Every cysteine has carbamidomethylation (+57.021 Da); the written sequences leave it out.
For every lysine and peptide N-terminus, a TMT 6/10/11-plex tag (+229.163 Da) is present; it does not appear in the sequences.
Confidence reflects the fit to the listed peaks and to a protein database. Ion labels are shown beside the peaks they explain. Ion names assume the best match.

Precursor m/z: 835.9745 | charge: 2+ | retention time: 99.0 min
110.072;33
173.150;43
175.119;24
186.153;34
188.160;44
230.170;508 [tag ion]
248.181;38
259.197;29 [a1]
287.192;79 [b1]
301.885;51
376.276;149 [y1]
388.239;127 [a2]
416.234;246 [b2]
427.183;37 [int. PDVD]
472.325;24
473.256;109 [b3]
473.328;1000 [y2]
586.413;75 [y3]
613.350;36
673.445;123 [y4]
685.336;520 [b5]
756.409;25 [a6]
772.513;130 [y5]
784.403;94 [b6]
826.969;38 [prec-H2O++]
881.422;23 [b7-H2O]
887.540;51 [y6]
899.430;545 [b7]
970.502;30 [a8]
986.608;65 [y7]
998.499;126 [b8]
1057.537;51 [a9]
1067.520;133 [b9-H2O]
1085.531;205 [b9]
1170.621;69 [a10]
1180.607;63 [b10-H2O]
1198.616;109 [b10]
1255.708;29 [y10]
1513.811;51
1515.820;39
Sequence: GEGPDVDVSLPK 99%
Elemental formula: C68[13C]8H125N15[15N]2O24 | Bonds covered: 10 of 11 | Taxon: Mus musculus | Order not fixed by the main ion series: P4-D5

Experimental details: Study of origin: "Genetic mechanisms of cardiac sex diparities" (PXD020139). Taxonomy: Mus musculus. Conditions of this sample: material: heart; mixed conditions: sexes and strains or genotypes in one TMT set; fraction: 3. Peptides were generated by digestion with trypsin. Run on Q Exactive HF, fragmented with HCD.